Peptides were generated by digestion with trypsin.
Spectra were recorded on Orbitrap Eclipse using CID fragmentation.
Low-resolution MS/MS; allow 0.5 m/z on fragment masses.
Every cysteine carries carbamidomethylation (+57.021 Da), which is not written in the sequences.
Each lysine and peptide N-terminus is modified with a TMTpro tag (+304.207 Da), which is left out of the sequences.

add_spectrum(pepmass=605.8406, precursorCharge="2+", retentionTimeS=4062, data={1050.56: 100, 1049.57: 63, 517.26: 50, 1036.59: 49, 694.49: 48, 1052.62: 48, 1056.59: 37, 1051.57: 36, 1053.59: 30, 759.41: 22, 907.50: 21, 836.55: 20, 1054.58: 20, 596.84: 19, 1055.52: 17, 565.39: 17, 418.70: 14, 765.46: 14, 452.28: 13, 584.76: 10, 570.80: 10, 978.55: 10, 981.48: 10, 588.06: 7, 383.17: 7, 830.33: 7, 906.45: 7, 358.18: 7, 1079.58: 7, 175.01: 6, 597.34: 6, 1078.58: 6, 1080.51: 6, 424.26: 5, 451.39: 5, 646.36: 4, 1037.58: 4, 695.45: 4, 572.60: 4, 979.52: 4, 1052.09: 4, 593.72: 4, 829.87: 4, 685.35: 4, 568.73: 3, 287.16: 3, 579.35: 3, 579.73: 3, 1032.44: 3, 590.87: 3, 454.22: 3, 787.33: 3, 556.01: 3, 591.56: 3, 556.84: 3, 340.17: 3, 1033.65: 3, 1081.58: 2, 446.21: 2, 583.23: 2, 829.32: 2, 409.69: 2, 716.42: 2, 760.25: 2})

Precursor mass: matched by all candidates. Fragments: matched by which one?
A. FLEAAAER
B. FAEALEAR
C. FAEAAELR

Answer: A, FLEAAAER. b and y ion matches: 12 for A, 5 for B and 4 for C.

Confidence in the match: 99%
What each peak is:
mz,ion
175.01,y1
287.16,y2-NH3
358.18,y3-NH3
424.26,a1
446.21,y4
452.28,b1
517.26,y5
565.39,b2
596.84,precursor-H2O++
646.36,y6
694.49,b3
695.45,b3 M+1
759.41,y7
760.25,y7 M+1
765.46,b4
836.55,b5
907.50,b6
1036.59,b7
1037.58,b7 M+1